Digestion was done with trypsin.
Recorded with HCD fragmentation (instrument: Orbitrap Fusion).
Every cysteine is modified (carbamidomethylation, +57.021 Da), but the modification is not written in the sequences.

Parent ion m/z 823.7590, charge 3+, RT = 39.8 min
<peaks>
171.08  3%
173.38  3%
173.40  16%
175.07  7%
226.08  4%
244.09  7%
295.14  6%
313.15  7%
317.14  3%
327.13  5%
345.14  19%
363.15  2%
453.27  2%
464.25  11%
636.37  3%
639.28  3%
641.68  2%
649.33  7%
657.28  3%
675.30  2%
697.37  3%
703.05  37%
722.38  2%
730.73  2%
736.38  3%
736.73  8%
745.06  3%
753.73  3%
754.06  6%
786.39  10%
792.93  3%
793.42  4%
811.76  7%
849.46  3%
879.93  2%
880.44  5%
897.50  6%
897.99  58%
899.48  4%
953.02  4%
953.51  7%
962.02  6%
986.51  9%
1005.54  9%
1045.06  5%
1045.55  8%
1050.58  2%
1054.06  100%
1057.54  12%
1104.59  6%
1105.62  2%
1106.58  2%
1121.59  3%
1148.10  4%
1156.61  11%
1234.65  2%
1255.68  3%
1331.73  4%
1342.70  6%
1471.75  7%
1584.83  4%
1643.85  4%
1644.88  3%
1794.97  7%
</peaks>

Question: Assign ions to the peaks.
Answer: 464.25 = y4 | 649.33 = y6 +GQ | 786.39 = y7 +H | 899.48 = y8 +I | 986.51 = y9 +S | 1057.54 = y10 +A | 1156.61 = y11 +V | 1255.68 = y12 +V | 1342.70 = y13 +S | 1471.75 = y14 +Q(deam) | 736.38 = y14++ | 1584.83 = y15 +I | 792.93 = y15++ | 849.46 = y16++ +I | 1794.97 = y17 +P | 897.99 = y17++ | 962.02 = y18++ +Q | 1005.54 = y19++ +S | 1054.06 = y20++ +P | 1104.59 = y21++ +T | 736.73 = y21+++ | 1148.10 = y22++ +S | 175.07 = b2 +SS | 363.15 = b4 +ST | 675.30 = b7 +PSQ | 953.02 = y18-H2O++ | 953.51 = y18-NH3++ | 1045.06 = y20-H2O++ | 1045.55 = y20-NH3++ | 244.09 = b3-H2O | 345.14 = b4-H2O | 657.28 = b7-H2O | 295.14 = int(PSQ-H2O) | 313.15 = int(PSQ) | 453.27 = int(PIIQ(deam)) | 636.37 = int(PSQPII)

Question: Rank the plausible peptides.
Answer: SSSTPSQPIIQ(deam)SVVASIHGQPYGK, probability 0.99